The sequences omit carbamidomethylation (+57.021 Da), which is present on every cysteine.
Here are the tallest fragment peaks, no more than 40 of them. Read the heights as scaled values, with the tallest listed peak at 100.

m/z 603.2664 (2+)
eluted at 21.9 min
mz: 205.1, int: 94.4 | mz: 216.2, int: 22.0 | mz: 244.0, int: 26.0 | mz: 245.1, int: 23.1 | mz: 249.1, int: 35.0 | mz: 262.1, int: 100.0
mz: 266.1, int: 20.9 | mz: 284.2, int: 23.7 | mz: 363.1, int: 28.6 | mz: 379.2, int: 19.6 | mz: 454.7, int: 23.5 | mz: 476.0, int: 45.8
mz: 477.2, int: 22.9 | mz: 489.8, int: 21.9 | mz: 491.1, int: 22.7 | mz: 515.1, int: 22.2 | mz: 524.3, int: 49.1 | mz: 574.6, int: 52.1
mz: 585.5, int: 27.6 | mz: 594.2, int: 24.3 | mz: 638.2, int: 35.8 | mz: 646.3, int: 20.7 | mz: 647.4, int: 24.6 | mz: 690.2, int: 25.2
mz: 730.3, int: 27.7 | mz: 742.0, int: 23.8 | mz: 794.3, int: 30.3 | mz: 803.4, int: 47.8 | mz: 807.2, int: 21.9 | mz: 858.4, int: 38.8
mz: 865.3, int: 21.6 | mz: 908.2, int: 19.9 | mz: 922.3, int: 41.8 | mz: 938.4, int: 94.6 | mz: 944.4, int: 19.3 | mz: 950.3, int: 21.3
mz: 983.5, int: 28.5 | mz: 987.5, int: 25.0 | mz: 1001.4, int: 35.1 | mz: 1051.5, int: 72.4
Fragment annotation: 205.1 is y1 +W, 262.1 is y2 +G, 363.1 is y3 +T, 266.1 is b2 +QH, 379.2 is b3 +I, 944.4 is b8, 1001.4 is b9 +G, 244.0 is y2-18, 249.1 is b2-17, 491.1 is b4-17, 638.2 is b5-17, 983.5 is b9-18, 594.2 is precursor-18(2+)
Potential peptides:
1. QHIEM(ox)STTGW - 0.99
Modifications: oxidation on M5
Elemental formula: C51H76N14O18S
Monoisotopic mass: 1204.5183 Da
Mass error: -0.0 ppm
Explained intensity: 35%
Bonds covered: 5 of 9
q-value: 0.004
Protein's organism: Homo sapiens
Peptide ends: one end was not made by the enzyme
Residues whose order the peaks leave open: Q1-H2, E4-T7

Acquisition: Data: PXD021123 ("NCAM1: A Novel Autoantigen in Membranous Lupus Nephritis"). The sample was taken from Homo sapiens. Digestion was done with trypsin. Spectra from Orbitrap Fusion Lumos, fragmentation method HCD. Fragment tolerance: 0.5 m/z.